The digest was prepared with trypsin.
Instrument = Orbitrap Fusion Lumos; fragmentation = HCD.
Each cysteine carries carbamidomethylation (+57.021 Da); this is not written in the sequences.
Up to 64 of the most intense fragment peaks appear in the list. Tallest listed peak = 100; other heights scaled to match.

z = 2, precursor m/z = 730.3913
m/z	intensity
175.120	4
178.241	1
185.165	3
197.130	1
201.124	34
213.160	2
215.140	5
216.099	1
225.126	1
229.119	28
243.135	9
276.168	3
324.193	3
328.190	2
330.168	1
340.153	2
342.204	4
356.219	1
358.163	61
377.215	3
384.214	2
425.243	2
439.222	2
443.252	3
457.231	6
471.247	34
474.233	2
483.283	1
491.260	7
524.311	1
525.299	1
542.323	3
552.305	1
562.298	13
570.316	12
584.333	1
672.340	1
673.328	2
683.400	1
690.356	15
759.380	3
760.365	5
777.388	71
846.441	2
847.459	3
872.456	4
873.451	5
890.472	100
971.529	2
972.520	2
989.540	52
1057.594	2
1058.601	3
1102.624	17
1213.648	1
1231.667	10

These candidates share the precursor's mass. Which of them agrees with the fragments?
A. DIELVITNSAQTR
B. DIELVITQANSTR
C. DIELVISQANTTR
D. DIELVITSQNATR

Selected: C, DIELVISQANTTR.

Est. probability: 0.99
Annotation: y1 (175.120); int(LV-CO) (185.165); a2 (201.124); int(LV) (213.160); int(IE-CO) (215.140); int(SQ) (216.099); int(IE-H2O) (225.126); b2 (229.119); int(IE) (243.135); y2 (276.168); int(ELV-H2O) (324.193); a3 (330.168); b3-H2O (340.153); int(ELV) (342.204); int(IEL) (356.219); b3 (358.163); y3 (377.215); a4 (443.252); b4 (471.247); y4-NH3 (474.233); y4 (491.260); a5 (542.323); b5-H2O (552.305); y5 (562.298); b5 (570.316); y6-H2O (672.340); y6-NH3 (673.328); b6 (683.400); y6 (690.356); y7-H2O (759.380); y7-NH3 (760.365); y7 (777.388); y8-H2O (872.456); y8-NH3 (873.451); y8 (890.472); y9-H2O (971.529); y9-NH3 (972.520); y9 (989.540); y10 (1102.624); y11-H2O (1213.648); y11 (1231.667)